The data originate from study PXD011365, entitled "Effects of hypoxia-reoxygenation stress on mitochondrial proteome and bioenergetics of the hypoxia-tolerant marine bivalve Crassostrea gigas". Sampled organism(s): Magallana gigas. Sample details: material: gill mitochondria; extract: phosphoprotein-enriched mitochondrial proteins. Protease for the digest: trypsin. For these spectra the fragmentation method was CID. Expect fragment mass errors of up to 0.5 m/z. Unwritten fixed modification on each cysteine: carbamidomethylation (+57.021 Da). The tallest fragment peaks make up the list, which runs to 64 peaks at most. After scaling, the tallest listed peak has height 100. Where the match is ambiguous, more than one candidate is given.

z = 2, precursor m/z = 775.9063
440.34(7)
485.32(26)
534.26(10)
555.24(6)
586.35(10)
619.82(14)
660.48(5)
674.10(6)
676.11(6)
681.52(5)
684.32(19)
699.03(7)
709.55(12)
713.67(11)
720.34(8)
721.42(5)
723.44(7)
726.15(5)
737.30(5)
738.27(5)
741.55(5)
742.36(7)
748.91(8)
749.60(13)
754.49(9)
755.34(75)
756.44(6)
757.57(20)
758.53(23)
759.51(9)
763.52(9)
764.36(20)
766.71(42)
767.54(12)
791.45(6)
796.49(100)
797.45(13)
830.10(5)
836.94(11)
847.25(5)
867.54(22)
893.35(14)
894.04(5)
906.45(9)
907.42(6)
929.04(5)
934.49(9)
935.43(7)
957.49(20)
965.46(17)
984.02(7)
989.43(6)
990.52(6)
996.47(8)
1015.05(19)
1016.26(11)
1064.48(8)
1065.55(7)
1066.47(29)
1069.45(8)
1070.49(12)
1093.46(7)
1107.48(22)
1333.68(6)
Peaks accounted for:
485.32	y5
586.35	y6 +T
796.49	y8 +PL
867.54	y9 +A
996.47	y10 +E
720.34	y14++
555.24	b5
684.32	b6 +E
755.34	b7 +A
965.46	b9 +PL
1066.47	b10 +T
1333.68	b13 +PGI
681.52	y7-H2O
737.30	b7-H2O
766.71	prec-H2O++
756.44	b7 iso1
797.45	y8 iso1
Candidate: (pyro)-QLSDQEAPLTPGIAK
Conf.: firm
Close rivals: n/a
Modifications: cyclisation to pyroglutamate on the N-terminus | Formula: C68H111N17O24 | Theoretical neutral mass: 1549.7988 Da | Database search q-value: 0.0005 | Protein: Uncharacterized protein (CGI_10028468, K1S2Y0) | Protein positions: 191-205 | Protein's organism: Magallana gigas | Precursor neutral mass: 1549.798 Da | Order taken from the database: L2-Q5, P8-L9, P11-I13, A14-K15